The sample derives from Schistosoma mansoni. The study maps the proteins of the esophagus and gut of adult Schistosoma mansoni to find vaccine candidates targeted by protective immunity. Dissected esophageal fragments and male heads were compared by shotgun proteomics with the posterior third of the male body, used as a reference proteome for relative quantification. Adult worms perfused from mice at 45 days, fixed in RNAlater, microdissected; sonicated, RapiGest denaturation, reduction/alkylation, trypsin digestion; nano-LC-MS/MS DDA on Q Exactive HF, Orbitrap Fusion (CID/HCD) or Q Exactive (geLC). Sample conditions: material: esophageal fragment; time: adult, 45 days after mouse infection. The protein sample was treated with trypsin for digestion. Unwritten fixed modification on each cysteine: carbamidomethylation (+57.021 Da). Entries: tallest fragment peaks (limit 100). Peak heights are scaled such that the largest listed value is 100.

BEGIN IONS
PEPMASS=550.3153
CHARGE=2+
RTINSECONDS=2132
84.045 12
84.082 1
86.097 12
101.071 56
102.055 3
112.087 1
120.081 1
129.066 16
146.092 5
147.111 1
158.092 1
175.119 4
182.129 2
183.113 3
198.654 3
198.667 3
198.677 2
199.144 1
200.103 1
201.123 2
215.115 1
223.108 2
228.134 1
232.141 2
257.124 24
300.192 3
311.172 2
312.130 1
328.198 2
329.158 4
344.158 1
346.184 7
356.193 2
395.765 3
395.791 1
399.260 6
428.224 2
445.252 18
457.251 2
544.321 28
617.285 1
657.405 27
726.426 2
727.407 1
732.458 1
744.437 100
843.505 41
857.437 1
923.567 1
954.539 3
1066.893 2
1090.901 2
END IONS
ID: GAQVSLVVNGR [firm, 99%]
PTMs: none | Precursor mass error: +1.4 ppm | Cleavages seen: 9 of 10 | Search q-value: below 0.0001 | From protein: Metallo-beta-lactamase domain-containing protein 1 (A0A5K4F0M2) | Position in protein: 134-144 | Species: Schistosoma mansoni | Observed mass: 1098.616 Da
Peak labels:
175.119,y1
232.141,y2
346.184,y3
445.252,y4
544.321,y5
657.405,y6
744.437,y7
843.505,y8
129.066,b2
257.124,b3
356.193,b4
158.092,y1-NH3
215.115,y2-NH3
329.158,y3-NH3
428.224,y4-NH3
726.426,y7-H2O
727.407,y7-NH3
954.539,y9-NH3
101.071,a2
328.198,a4
183.113,internal-SL-H2O
199.144,internal-VV
200.103,internal-AQ
201.123,internal-SL
228.134,internal-QV
300.192,internal-VSL
399.260,internal-VSLV
84.045,Q-NH3 immonium
86.097,L/I immonium
112.087,R-NH3 immonium